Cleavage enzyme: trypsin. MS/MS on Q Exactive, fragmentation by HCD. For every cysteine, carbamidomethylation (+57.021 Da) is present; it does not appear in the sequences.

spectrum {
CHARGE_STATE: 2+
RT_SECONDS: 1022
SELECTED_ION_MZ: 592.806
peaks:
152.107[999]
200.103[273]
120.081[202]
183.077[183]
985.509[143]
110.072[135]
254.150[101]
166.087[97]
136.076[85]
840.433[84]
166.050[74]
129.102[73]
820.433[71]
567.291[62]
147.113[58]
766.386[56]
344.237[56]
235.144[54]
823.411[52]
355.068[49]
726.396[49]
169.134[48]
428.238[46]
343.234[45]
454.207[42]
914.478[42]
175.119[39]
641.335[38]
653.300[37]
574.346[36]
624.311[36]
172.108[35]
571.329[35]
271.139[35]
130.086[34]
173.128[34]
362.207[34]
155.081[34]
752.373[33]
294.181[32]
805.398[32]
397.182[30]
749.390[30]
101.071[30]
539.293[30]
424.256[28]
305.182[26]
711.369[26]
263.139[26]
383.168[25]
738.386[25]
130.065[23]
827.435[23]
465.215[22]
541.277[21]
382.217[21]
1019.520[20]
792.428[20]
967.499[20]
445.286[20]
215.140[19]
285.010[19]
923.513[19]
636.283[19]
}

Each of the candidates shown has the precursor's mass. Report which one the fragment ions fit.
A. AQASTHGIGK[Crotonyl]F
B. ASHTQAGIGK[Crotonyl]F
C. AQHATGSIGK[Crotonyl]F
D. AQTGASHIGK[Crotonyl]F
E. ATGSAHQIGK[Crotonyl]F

Option A.

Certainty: fairly confident
Fragment matches:
  200.10 b2
  120.08 imm. F
  183.08 b2-NH3
  985.51 y9
  110.07 imm. H
  166.09 y1
  766.39 b8
  823.41 b9
  726.40 y6
  914.48 y8
  653.30 b7
  172.11 a2
  271.14 b3
  362.21 y2
  805.40 b9-H2O
  397.18 ASTH internal
  101.07 imm. Q
  424.26 GIGK[Crotonyl] internal
  383.17 STHG internal
  738.39 a8
  827.44 y7
  1019.52 b10
  967.50 y9-H2O
  636.28 b7-NH3